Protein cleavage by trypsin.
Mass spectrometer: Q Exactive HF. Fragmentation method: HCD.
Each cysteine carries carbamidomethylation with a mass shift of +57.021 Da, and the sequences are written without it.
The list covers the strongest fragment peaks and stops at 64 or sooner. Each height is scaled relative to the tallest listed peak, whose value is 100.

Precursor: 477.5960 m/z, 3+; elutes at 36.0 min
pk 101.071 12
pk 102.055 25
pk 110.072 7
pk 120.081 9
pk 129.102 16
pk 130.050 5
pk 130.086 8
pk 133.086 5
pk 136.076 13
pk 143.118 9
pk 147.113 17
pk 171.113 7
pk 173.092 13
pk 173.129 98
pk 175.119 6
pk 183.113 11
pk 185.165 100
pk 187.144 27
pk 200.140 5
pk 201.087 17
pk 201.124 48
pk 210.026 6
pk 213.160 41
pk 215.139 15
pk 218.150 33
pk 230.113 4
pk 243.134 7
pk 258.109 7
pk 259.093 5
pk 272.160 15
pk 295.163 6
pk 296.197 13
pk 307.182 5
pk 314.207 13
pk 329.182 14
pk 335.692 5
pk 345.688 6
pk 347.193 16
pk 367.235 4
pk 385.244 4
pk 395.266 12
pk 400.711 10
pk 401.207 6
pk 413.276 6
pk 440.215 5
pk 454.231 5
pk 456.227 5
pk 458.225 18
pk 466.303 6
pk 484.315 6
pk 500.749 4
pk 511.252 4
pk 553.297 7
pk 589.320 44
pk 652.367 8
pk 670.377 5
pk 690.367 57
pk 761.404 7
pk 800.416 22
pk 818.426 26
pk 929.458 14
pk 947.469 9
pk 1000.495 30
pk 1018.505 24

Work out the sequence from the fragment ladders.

The precursor has m/z 477.5960 and charge 3+, which gives a neutral mass of 1429.766 Da.

The y series is read from the C-terminus and starts from water plus a proton (19.018):
y1 147.113: +128.095 = K
y2 218.150: +71.037 = A
y3 347.193: +129.043 = E
y5 589.320: +242.127 = possibly E + L/I, or K + N
y6 690.367: +101.047 = T
y7 761.404: +71.037 = A
y8 818.426: +57.022 = G
y9 947.469: +129.043 = E
y10 1018.505: +71.036 = A
Gap from the last y ion to MH+: 412.27 = a gap, not read here

With a proton (1.007) as the starting point, the b ladder from the N-terminus reads:
b2 213.160: +212.153 = possibly L/I + V
b3 314.207: +101.047 = T
b4 413.276: +99.069 = V
b5 484.315: +71.039 = A
b? 670.377: +186.062 = possibly W, or A + D, or E + G

What the steps support is [212.153]TVAEGAT[242.127]EAK; they leave the rest open.

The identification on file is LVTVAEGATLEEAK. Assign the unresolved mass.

212.153 = LV (calculated 212.152)
242.127 = LE (calculated 242.127)
The whole peptide comes to 1429.766 Da, against 1429.766 measured.

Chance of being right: 99%
Explained peaks: 102.055 [immonium E], 129.102 [y1-H2O], 130.086 [y1-NH3], 143.118 [int VA-CO], 147.113 [y1], 171.113 [int VA], 173.092 [int AT], 185.165 [a2], 187.144 [int TL-CO], 200.140 [y2-H2O], 201.087 [int AE], 201.124 [y2-NH3], 213.160 [b2], 215.139 [int TL], 218.150 [y2], 230.113 [int GAT], 243.134 [int LE], 258.109 [int AEG], 259.093 [int EE], 272.160 [int TVA], 295.163 [y5++], 296.197 [b3-H2O], 314.207 [b3], 329.182 [y3-H2O], 345.688 [y6++], 347.193 [y3], 395.266 [b4-H2O], 400.711 [y8-H2O++], 401.207 [y8-NH3++], 413.276 [b4], 458.225 [y4-H2O], 466.303 [b5-H2O], 484.315 [b5], 500.749 [y10-H2O++], 589.320 [y5], 652.367 [b7-H2O], 670.377 [b7], 690.367 [y6], 761.404 [y7], 800.416 [y8-H2O], 818.426 [y8], 929.458 [y9-H2O], 947.469 [y9], 1000.495 [y10-H2O], 1018.505 [y10]